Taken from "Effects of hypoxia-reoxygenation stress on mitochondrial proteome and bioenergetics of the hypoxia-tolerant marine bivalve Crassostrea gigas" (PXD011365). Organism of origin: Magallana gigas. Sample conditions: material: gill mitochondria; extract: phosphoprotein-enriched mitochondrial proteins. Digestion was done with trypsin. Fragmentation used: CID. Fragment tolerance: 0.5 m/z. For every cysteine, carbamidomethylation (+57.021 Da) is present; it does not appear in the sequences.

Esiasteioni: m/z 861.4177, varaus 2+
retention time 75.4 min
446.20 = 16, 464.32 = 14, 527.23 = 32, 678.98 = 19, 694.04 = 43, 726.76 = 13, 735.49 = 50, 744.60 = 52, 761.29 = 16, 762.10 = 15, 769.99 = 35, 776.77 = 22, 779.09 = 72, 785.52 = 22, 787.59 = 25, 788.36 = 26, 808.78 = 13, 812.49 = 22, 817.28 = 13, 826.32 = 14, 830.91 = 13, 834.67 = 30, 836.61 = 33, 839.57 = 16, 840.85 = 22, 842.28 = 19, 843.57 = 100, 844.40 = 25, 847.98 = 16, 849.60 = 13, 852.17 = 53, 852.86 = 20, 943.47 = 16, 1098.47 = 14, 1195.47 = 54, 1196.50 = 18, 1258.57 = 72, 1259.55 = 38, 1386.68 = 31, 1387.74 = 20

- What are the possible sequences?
  IGLQDPYRESVQTSE
Match probability: 99%
Lower-ranked matches: none found

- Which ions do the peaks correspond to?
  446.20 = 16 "y4-H2O+", 464.32 = 14 "?", 527.23 = 32 "b5+", 678.98 = 19 "?", 694.04 = 43 "b12++", 726.76 = 13 "?", 735.49 = 50 "?", 744.60 = 52 "b13++", 761.29 = 16 "y7-H2O+", 762.10 = 15 "?", 769.99 = 35 "?", 776.77 = 22 "y13++", 779.09 = 72 "?", 785.52 = 22 "?", 787.59 = 25 "?", 788.36 = 26 "?", 808.78 = 13 "?", 812.49 = 22 "?", 817.28 = 13 "?", 826.32 = 14 "?", 830.91 = 13 "?", 834.67 = 30 "?", 836.61 = 33 "?", 839.57 = 16 "?", 840.85 = 22 "?", 842.28 = 19 "?", 843.57 = 100 "?", 844.40 = 25 "?", 847.98 = 16 "?", 849.60 = 13 "?", 852.17 = 53 "precursor-H2O++", 852.86 = 20 "?", 943.47 = 16 "b8+", 1098.47 = 14 "y9+", 1195.47 = 54 "y10+", 1196.50 = 18 "y10+ M+1", 1258.57 = 72 "b11+", 1259.55 = 38 "b11+ M+1", 1386.68 = 31 "b12+", 1387.74 = 20 "b12+ M+1"